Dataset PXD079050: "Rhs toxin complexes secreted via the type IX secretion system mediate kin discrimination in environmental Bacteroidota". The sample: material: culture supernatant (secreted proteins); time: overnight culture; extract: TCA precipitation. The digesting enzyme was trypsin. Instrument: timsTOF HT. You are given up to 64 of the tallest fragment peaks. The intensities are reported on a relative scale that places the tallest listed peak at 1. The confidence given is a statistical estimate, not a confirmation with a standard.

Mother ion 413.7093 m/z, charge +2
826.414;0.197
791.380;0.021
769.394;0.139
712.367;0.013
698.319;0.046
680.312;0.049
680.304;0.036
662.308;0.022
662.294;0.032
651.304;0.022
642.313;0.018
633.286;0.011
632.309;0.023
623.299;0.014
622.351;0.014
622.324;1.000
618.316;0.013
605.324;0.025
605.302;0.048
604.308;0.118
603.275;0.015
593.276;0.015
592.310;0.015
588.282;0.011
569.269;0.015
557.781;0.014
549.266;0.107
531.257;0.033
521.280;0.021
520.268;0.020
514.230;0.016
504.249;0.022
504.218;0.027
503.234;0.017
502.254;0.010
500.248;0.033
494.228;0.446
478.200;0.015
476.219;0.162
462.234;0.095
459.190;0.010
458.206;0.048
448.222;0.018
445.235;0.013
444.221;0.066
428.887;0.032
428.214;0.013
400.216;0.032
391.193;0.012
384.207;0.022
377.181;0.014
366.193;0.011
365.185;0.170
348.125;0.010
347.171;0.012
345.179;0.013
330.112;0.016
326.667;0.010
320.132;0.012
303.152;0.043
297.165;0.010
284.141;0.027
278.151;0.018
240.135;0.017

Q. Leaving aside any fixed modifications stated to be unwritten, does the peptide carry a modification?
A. None.

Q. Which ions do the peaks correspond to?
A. {"y_5": 622.324, "y_4": 494.228, "parent": 826.414, "y_3": 365.185, "y_4-18": 476.219, "y_6": 769.394, "y_5-18": 604.308, "b_5": 549.266, "b_4": 462.234, "b_4-18": 444.221, "y_5-17": 605.302, "y_5-17(2+)": 303.152, "b_6": 680.304, "b_5-18": 531.257, "b_6-18": 662.294, "y_2": 278.151, "internal ESM-18": 330.112, "internal KES": 345.179, "y_3-18": 347.171, "internal ESM": 348.125}

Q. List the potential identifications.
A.
1. GFKESMK (very high)

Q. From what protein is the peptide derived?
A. Elongation factor G (fusA, A0A3M7LG00), residues 557 to 563.